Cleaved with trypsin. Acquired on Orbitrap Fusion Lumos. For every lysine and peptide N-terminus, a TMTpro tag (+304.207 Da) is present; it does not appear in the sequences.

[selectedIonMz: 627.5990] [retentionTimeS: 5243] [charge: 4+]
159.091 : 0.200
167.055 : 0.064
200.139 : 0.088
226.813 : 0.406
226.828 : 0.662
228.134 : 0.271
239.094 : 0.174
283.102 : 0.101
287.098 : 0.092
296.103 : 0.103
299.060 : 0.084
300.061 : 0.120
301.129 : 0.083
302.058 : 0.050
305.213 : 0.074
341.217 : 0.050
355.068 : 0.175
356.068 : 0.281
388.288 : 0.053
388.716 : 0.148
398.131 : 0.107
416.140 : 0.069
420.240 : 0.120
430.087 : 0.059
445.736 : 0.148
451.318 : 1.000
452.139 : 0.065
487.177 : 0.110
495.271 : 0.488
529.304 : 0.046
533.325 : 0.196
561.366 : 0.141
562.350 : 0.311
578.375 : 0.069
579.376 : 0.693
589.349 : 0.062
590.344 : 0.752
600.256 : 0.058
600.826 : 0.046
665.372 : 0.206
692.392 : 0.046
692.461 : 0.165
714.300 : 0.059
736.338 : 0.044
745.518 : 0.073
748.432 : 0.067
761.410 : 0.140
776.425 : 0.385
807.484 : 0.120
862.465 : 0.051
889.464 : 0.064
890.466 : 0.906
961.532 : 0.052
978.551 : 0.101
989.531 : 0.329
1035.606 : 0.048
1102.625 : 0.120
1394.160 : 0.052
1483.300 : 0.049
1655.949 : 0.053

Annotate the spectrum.
imm(W): 159.091
int. IN-28: 200.139
int. IN: 228.134
int. GND: 287.098
int. WN: 301.129
cleaved tag: 305.213
int. INL: 341.217
int. EGND: 416.140
b1: 420.240
y1: 451.318
b2: 533.325
y2-18: 561.366
a3: 562.350
y2: 579.376
b3: 590.344
y3: 692.461
a4: 748.432
b4: 776.425
y4: 807.484
a5: 862.465
b5: 890.466
y6-17: 961.532
y6: 978.551
b6: 989.531
b7: 1102.625

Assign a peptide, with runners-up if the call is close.
#1 DLGWNVINLAEGNDLQK 0.99

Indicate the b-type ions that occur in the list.
b1, b2, b3, b4, b5, b6 and b7.

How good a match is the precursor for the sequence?
Since the calculated m/z is 627.5992, the error works out to -0.3 ppm.